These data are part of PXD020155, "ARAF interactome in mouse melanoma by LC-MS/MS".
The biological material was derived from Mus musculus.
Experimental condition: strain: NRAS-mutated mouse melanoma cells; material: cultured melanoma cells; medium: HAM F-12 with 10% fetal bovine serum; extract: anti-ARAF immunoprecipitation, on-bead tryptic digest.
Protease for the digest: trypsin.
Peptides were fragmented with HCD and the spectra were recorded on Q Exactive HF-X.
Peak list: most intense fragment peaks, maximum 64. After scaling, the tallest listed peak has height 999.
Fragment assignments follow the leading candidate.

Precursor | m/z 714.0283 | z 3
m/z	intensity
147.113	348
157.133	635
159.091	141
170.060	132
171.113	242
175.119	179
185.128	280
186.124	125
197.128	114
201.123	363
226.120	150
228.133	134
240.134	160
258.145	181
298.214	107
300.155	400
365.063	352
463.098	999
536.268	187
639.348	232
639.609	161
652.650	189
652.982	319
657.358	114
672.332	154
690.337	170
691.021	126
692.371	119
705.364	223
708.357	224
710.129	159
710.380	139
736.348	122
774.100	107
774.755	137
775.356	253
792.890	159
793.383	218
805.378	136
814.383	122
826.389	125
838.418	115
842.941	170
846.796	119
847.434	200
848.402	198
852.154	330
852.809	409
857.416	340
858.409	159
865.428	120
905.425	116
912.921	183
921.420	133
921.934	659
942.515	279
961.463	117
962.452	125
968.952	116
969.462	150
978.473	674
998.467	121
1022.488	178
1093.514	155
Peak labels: 147.113 = y1 | 157.133 = a2 | 185.128 = b2 | 258.145 = y2-NH3 | 298.214 = b3 | 652.650 = y16+++ | 652.982 = y16+++ isotope | 708.357 = precursor-NH3+++ | 736.348 = y12++ | 792.890 = y13++ | 848.402 = y14-H2O++ | 857.416 = y14++ | 912.921 = y15-H2O++ | 921.934 = y15++ | 969.462 = y16-H2O++ | 978.473 = y16++
Likeliest peptide: ALLEEIERHGEKVEECQK (90%)
PTMs: none
Formula: C90H150N26O32S
Calculated monoisotopic mass: 2139.0630 Da
Explained intensity: 34%
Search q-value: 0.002
Protein: Plectin (Plec, Q9QXS1)
Location: 1398-1415
Protein's organism: Mus musculus